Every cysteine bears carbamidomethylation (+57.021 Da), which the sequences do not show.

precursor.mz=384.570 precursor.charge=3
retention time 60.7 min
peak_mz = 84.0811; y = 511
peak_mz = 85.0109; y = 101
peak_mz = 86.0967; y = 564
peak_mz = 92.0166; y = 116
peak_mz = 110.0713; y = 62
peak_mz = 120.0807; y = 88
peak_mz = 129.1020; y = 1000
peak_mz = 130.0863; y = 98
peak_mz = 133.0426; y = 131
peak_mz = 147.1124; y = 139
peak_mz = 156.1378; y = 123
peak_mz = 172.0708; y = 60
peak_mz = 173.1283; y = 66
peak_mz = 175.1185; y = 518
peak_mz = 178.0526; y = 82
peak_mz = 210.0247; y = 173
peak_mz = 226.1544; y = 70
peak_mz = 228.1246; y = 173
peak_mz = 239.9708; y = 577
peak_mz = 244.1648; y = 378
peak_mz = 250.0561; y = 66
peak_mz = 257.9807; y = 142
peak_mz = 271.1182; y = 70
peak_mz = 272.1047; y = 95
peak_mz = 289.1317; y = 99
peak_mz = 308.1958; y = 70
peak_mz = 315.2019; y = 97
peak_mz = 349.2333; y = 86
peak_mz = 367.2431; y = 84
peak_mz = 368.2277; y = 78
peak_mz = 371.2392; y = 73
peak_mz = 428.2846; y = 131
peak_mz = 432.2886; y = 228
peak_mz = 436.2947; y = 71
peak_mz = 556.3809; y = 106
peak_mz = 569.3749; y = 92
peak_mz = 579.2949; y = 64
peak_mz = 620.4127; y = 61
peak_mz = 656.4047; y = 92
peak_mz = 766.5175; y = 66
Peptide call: CKPPLKLAPK (confident)
Modifications: only the fixed ones
Elemental formula: C53H94N14O12S
Backbone bonds with an ion: 7 of 9
Measured neutral mass: 1150.688 Da
Stretches of unproven order: C1-K2, P4-L5
Fragment annotation:
ion	m/z
immonium K-NH3	84.0811
immonium L/I	86.0967
y1-H2O	129.1020
y1-NH3	130.0863
a1	133.0426
y1	147.1124
y2-H2O	226.1544
y2	244.1648
b2-H2O	271.1182
b2-NH3	272.1047
b2	289.1317
PPL internal	308.1958
y3	315.2019
y4	428.2846
y8(2+)	432.2886
y5	556.3809
b5-NH3	579.2949
PPLKLA internal	620.4127
y7	766.5175

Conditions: The specimen is from Drosophila melanogaster. Conditions of this sample: material: whole adult flies; extract: anti-GFP immunoprecipitate. The proteins had been digested by trypsin. Which instrument? Q Exactive.